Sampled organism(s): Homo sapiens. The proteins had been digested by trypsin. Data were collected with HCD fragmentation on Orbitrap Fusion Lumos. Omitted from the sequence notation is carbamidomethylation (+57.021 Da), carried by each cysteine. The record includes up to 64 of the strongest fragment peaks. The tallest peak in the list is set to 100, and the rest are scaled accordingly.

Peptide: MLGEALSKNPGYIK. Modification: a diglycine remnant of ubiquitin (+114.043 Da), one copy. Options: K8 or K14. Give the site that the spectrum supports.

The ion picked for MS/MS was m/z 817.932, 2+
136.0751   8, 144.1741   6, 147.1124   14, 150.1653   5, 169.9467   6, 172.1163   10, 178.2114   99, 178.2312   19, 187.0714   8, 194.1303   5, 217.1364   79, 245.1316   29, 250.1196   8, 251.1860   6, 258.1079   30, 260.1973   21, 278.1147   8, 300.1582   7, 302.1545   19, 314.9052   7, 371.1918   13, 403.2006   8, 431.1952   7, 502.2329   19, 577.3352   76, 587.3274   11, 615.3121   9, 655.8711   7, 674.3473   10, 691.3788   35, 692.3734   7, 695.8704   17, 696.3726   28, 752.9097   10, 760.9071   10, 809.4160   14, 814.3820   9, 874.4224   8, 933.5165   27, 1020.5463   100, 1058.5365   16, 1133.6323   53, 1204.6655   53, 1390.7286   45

When tested against y2 at 260.1973, y5 at 577.3352 and b9 at 1058.5365, the placement at K8 holds and the placement at K14 does not. The modification is on K8: MLGEALSK[GG]NPGYIK.

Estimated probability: 0.99
Assigned peaks: 136.0751 (imm. Y); 147.1124 (y1); 187.0714 (internal-GE); 217.1364 (a2); 245.1316 (b2); 258.1079 (internal-GEA); 260.1973 (y2); 300.1582 (internal-LGE); 302.1545 (b3); 371.1918 (internal-LGEA); 403.2006 (a4); 431.1952 (b4); 502.2329 (b5); 577.3352 (y5); 615.3121 (b6); 674.3473 (y6-NH3); 691.3788 (y6); 695.8704 (y12(2+)); 696.3726 (y12(2+)+i); 809.4160 (precursor-NH3(2+)); 933.5165 (y7); 1020.5463 (y8); 1058.5365 (b9); 1133.6323 (y9); 1204.6655 (y10); 1390.7286 (y12)